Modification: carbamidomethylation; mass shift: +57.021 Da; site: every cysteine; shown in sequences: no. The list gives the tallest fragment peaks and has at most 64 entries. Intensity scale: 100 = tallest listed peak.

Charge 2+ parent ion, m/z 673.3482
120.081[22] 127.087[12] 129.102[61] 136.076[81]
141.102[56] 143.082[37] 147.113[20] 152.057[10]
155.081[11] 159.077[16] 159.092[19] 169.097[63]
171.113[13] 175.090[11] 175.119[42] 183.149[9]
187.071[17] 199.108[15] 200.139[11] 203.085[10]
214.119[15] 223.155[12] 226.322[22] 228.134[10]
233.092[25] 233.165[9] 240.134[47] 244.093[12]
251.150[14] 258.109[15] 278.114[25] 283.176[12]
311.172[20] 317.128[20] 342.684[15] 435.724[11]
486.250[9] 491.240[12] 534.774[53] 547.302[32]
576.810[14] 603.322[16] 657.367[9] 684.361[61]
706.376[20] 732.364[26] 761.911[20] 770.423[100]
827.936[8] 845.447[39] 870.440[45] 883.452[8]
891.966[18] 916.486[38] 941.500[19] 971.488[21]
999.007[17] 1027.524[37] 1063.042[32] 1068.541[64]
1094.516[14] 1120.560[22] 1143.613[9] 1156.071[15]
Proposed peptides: {"AMNLALESAAAQR": "90%"}
Mods: none; Calculated mass: 1344.6820 Da; Mass error: -0.1 ppm; Intensity explained: 13%; Cleavages seen: 7 of 12; Source protein: Disks large-associated protein 2 (Dlgap2, P97837); Location: 676-688; Measured neutral mass: 1344.682 Da; Residues the ladder does not order: A1-M2, S8-Q12
Ions assigned: {"175.090": "a2", "175.119": "y1", "203.085": "b2", "317.128": "b3", "603.322": "y6", "732.364": "y7", "845.447": "y8", "916.486": "y9", "1143.613": "y11"}

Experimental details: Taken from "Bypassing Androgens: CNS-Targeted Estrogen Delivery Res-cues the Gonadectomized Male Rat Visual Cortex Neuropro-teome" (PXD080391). Sampled organism(s): Rattus norvegicus. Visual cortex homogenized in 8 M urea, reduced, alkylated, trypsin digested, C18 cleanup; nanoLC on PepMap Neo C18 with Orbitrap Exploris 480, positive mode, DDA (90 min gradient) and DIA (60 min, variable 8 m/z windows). The sample: strain: Brown Norway; material: visual cortex. Proteins were digested with trypsin. These spectra were measured on Orbitrap Exploris 480.